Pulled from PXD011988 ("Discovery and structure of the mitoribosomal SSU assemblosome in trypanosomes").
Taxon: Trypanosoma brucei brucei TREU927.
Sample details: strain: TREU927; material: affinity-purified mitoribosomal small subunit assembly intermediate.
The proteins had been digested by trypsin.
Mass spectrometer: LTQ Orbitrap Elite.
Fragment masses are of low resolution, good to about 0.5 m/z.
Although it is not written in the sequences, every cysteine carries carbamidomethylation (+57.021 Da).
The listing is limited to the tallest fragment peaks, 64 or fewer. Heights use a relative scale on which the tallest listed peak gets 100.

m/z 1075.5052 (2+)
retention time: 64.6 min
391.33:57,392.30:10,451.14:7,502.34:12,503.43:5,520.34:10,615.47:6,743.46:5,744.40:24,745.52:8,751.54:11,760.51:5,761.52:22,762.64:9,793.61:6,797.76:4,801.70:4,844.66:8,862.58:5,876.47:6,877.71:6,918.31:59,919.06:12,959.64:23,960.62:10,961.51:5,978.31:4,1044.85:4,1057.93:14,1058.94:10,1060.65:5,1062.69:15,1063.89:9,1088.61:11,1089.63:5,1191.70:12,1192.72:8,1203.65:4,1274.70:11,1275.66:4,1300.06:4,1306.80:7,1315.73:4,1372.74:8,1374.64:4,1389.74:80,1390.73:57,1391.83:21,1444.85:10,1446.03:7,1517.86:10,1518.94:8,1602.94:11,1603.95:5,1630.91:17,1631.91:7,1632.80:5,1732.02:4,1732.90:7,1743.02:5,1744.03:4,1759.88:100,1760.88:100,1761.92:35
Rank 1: WELQMRDEWDQLEPFK, 99%
Calculated monoisotopic mass: 2148.9939 Da | Error: +0.9 ppm | Share of listed intensity explained: 75% | Bond coverage: 10 of 15 | Protein's organism: Trypanosoma brucei
Ions assigned: 391.33 -> y3, 392.30 -> y3 iso1, 502.34 -> y4-H2O, 520.34 -> y4, 615.47 -> y5-H2O, 743.46 -> y6-H2O, 761.52 -> y6, 762.64 -> y6 iso1, 797.76 -> y12^2, 844.66 -> b6, 876.47 -> y7, 918.31 -> y14^2, 959.64 -> b7, 960.62 -> b7 iso1, 1060.65 -> a8, 1062.69 -> y8, 1088.61 -> b8, 1089.63 -> b8 iso1, 1191.70 -> y9, 1192.72 -> y9 iso1, 1274.70 -> b9, 1275.66 -> b9 iso1, 1306.80 -> y10, 1372.74 -> b10-NH3, 1389.74 -> b10, 1390.73 -> b10 iso1, 1444.85 -> y11-H2O, 1446.03 -> y11-H2O iso1, 1517.86 -> b11, 1518.94 -> b11 iso1, 1630.91 -> b12, 1631.91 -> b12 iso1, 1743.02 -> b13-NH3, 1744.03 -> b13-NH3 iso1, 1759.88 -> b13, 1760.88 -> b13 iso1